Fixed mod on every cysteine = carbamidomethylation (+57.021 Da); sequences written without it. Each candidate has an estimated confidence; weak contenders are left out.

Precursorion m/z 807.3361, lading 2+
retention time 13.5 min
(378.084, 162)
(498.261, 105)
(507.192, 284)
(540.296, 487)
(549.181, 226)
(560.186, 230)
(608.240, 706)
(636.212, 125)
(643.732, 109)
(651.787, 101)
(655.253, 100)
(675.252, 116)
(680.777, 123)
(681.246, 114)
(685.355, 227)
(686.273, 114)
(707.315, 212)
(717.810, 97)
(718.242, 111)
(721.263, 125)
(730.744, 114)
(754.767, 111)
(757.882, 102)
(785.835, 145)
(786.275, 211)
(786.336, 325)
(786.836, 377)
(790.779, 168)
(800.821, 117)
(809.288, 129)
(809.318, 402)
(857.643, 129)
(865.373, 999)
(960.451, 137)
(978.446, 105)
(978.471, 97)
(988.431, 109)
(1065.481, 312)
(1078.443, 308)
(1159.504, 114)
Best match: GCCK[+43.0058]SIGTVTCDGR
Estimated probability: 90%
Alternatives: n/a
Calculated mass: 1612.6756 Da; Error: -11.1 ppm; Backbone bonds with an ion: 7 of 13; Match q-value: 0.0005; Measured neutral mass: 1612.658 Da
Interpreted peaks:
(378.084, 162) b3
(498.261, 105) unknown
(507.192, 284) y4
(540.296, 487) unknown
(549.181, 226) b4
(560.186, 230) unknown
(608.240, 706) y5
(636.212, 125) b5
(643.732, 109) unknown
(651.787, 101) unknown
(655.253, 100) unknown
(675.252, 116) unknown
(680.777, 123) unknown
(681.246, 114) unknown
(685.355, 227) unknown
(686.273, 114) unknown
(707.315, 212) y6
(717.810, 97) unknown
(718.242, 111) unknown
(721.263, 125) unknown
(730.744, 114) unknown
(754.767, 111) unknown
(757.882, 102) unknown
(785.835, 145) unknown
(786.275, 211) unknown
(786.336, 325) unknown
(786.836, 377) unknown
(790.779, 168) unknown
(800.821, 117) unknown
(809.288, 129) unknown
(809.318, 402) unknown
(857.643, 129) unknown
(865.373, 999) y8
(960.451, 137) y9-H2O
(978.446, 105) unknown
(978.471, 97) y9
(988.431, 109) b9-H2O
(1065.481, 312) y10
(1078.443, 308) unknown
(1159.504, 114) unknown

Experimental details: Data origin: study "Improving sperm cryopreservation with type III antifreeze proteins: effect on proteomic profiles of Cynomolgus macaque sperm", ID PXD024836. The proteins underwent trypsin digestion. Mass spectrometer used: timsTOF Pro.